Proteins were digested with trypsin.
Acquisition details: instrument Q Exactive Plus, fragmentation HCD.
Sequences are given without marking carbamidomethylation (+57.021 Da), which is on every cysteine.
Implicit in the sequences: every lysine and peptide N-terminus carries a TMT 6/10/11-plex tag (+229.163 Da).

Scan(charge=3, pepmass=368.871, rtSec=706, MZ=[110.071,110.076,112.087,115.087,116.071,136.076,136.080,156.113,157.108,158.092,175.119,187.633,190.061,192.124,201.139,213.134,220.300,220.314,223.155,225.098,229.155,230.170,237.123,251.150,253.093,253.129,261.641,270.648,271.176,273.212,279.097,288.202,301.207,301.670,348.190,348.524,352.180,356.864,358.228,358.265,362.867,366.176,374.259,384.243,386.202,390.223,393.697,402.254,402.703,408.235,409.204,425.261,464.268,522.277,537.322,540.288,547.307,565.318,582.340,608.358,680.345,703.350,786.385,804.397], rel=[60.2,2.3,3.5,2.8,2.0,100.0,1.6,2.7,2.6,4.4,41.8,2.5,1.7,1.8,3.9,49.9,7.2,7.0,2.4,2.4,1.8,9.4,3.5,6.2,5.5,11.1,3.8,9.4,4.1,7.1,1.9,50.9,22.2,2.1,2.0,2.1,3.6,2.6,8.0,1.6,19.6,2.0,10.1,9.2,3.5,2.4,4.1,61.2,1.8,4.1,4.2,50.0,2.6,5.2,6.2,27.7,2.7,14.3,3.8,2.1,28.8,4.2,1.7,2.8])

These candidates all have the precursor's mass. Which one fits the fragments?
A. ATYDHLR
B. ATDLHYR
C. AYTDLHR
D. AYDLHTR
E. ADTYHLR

Answer A: ATYDHLR.

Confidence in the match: firm
Assignments: [(110.071, "imm. H"), (112.087, "imm. R-NH3"), (136.076, "imm. Y"), (157.108, "y1-H2O"), (158.092, "y1-NH3"), (175.119, "y1"), (213.134, "y3 2+"), (223.155, "int. HL-CO"), (225.098, "int. DH-CO"), (230.170, "cleaved tag"), (251.150, "int. HL"), (253.093, "int. DH"), (261.641, "y4-H2O 2+"), (270.648, "y4 2+"), (271.176, "y2-NH3"), (273.212, "a1"), (279.097, "int. YD"), (288.202, "y2"), (301.207, "b1"), (352.180, "y5 2+"), (362.867, "precursor-H2O 3+"), (366.176, "int. DHL"), (374.259, "a2"), (384.243, "b2-H2O"), (393.697, "y6-H2O 2+"), (402.254, "b2"), (402.703, "y6 2+"), (408.235, "y3-NH3"), (409.204, "b5 2+"), (425.261, "y3"), (522.277, "y4-H2O"), (537.322, "a3"), (540.288, "y4"), (547.307, "b3-H2O"), (565.318, "b3"), (680.345, "b4"), (703.350, "y5"), (786.385, "y6-H2O"), (804.397, "y6")]